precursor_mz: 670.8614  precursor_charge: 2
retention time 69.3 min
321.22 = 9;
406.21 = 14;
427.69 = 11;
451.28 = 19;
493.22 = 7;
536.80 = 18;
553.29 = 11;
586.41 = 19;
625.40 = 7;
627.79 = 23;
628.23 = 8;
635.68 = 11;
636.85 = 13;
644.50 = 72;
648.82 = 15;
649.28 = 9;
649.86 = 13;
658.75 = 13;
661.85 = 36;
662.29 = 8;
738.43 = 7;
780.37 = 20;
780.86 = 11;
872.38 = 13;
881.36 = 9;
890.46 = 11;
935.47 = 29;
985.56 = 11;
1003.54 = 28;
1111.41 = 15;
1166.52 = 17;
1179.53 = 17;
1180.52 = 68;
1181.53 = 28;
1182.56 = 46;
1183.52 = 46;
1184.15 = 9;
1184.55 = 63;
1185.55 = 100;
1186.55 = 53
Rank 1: [TMTpro]-TFYSSLYR
Estimated probability: 99%
Mods: a TMTpro tag on the N-terminus; Precursor mass error: -1.1 ppm; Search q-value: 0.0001; From protein: Alpha-1,2-mannosidase (KY5_7375, A0A291QLQ2); Taxon: Streptomyces formicae; Neutral mass: 1339.708 Da; Order taken from the database: none
Identified fragments: 321.22 [y2-NH3+], 406.21 [b1+], 451.28 [y3+], 553.29 [b2+], 625.40 [y5+], 661.85 [precursor-H2O++], 872.38 [b5-H2O+], 890.46 [b5+], 935.47 [y7+], 985.56 [b6-H2O+], 1003.54 [b6+], 1166.52 [b7+]

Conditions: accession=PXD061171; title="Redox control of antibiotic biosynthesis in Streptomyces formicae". The material is from Streptomyces formicae. The sample: material: whole-cell biomass; medium: SFM agar; time: 5 days growth. Protease used: trypsin. Note that the data were acquired on Orbitrap Eclipse with CID fragmentation. Fragment masses are of low resolution, good to about 0.5 m/z.